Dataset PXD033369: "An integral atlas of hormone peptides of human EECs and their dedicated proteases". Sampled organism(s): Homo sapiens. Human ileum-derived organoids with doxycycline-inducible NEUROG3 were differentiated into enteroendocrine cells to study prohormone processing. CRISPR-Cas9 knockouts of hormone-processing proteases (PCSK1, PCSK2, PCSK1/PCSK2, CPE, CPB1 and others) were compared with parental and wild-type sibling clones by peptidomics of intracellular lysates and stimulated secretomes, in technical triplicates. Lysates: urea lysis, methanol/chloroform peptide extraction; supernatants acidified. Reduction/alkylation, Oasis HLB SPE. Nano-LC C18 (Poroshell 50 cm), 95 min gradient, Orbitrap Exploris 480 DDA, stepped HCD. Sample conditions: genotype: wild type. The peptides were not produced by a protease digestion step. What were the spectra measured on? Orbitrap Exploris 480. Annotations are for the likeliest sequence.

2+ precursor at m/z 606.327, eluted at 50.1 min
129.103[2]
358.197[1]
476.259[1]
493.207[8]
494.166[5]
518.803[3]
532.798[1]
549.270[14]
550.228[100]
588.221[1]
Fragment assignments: 358.197 is y3 +PLE, 476.259 is b8++, 532.798 is b9++ +L
Possible identities: {"(pyro)-QMKQLKNPLE": "90%"}
Mods: cyclisation to pyroglutamate on the N-terminus
Molecular formula: C53H90N14O16S
Theoretical neutral mass: 1210.6380 Da
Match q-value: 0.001
Protein: Retinoic acid receptor responder protein 1 (RARRES1, P49788)
Residues: 164-173
Species: Homo sapiens
Order not shown by the fragments: Q1-N7